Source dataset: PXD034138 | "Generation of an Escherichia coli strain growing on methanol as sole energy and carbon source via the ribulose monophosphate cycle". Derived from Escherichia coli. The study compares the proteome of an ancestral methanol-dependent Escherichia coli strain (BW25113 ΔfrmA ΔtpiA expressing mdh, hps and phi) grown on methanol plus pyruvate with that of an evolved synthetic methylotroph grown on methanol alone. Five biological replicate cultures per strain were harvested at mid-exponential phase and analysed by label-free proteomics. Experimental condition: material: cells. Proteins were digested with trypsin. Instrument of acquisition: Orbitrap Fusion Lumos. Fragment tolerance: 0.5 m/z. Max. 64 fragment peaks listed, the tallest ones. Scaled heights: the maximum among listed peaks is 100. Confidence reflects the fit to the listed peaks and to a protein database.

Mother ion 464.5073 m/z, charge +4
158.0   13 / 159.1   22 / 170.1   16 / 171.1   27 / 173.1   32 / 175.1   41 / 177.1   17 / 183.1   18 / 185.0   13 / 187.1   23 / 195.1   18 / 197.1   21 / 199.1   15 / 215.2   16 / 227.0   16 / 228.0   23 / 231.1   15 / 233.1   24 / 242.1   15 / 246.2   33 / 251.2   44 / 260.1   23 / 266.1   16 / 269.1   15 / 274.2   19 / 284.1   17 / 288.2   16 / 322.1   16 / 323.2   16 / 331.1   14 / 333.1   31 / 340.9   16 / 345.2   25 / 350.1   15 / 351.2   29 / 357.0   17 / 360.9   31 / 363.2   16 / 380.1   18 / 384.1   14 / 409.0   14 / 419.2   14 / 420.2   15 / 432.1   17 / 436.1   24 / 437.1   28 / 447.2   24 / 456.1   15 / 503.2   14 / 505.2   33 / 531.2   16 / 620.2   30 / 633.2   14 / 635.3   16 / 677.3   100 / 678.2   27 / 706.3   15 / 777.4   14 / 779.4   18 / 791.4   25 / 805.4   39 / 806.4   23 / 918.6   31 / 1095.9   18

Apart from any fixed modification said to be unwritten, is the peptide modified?
Negative.

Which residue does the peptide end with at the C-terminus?
Lysine, K.

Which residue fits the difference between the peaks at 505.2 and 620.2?
Difference 115.0, in line with aspartate (D) (residue mass 115.0).

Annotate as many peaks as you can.
246.2 y2 | 333.1 y3 | 505.2 y5 | 620.2 y6 | 677.3 y7 | 266.1 b2 | 918.6 b9 | 777.4 a8 | 805.4 b16²⁺ or b8 | 678.2 y7 isotope

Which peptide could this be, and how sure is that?
KHQIAAVGLFLGDGDSVK (confidence 99%)

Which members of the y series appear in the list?
y2, y3, y5, y6 and y7.

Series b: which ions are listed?
b2 and b9.

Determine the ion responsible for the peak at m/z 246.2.
Ion y2 is the peak at m/z 246.2: the last 2 residues (VK), charge 1+.